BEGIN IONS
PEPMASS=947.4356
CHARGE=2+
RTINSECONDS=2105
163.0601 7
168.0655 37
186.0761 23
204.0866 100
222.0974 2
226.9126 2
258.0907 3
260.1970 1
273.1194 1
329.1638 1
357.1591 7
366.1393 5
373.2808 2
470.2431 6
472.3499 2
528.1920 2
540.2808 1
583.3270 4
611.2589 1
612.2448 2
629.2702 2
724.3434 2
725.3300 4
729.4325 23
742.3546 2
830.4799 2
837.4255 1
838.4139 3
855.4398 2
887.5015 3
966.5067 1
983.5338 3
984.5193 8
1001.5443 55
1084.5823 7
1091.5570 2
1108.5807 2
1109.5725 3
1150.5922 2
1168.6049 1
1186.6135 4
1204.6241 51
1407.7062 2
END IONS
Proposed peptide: N(+892.32)GTPC(+57.02)VLLK - strong
Modified residues: an N-glycan of composition HexNAc2Hex3 on N1 and carbamidomethylation on C5; Formula: C77H132N14O38S; Monoisotopic mass: 1892.8548 Da; Bonds covered: 7 of 8; From protein: Na+/K+ ATPase beta subunit (A4LAB0); Observed mass: 1892.857 Da; Order taken from the database: P4-C5
Annotated peaks: 260.1970 y(2), 373.2808 y(3), 472.3499 y(4), 729.4325 y(6), 830.4799 y(7), 887.5015 y(8), 273.1194 b(3), 629.2702 b(6), 742.3546 b(7), 855.4398 b(8), 611.2589 b(6)-18, 612.2448 b(6)-17, 724.3434 b(7)-18, 725.3300 b(7)-17, 837.4255 b(8)-18, 838.4139 b(8)-17, 168.0655 ox HexNAc-2H2O, 186.0761 ox HexNAc-H2O, 204.0866 ox HexNAc, 366.1393 ox HexHexNAc, 528.1920 ox Hex2HexNAc, 1001.5443 Y0, 1204.6241 Y1, 1407.7062 Y2, 258.0907 int PC(+57.02), 357.1591 int PC(+57.02)V, 470.2431 int PC(+57.02)VL, 583.3270 int PC(+57.02)VLL

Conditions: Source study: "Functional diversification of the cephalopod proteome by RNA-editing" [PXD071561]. The sample analysed here came from Doryteuthis pealeii. Enzymatic digestion was performed using trypsin. Tandem mass spectra were obtained on Orbitrap Exploris 480 by means of HCD fragmentation.